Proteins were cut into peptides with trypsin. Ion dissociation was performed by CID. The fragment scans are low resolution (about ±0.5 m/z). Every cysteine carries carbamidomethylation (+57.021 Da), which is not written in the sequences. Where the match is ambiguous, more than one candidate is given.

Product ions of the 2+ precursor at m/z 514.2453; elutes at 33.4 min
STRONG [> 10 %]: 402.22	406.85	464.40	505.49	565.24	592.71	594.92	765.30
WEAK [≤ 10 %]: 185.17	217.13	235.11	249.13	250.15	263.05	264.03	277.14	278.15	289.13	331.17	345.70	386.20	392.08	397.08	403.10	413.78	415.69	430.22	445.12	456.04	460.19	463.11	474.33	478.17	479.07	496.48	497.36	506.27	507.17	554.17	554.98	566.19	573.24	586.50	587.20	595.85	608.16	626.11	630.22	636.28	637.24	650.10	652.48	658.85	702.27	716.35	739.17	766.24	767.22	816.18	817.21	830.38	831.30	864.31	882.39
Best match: FDEAYINR
Posterior probability: 99%
Other candidates: none
Chemical formula: C46H66N12O15; Theoretical neutral mass: 1026.4771 Da; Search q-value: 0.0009
Assignments: 235.11 (a2); 263.05 (b2); 289.13 (y2); 392.08 (b3); 402.22 (y3); 403.10 (y3 iso1); 445.12 (b4-18); 463.11 (b4); 505.49 (precursor-18^2+); 565.24 (y4); 566.19 (y4 iso1); 608.16 (b5-18); 626.11 (b5); 636.28 (y5); 637.24 (y5 iso1); 765.30 (y6)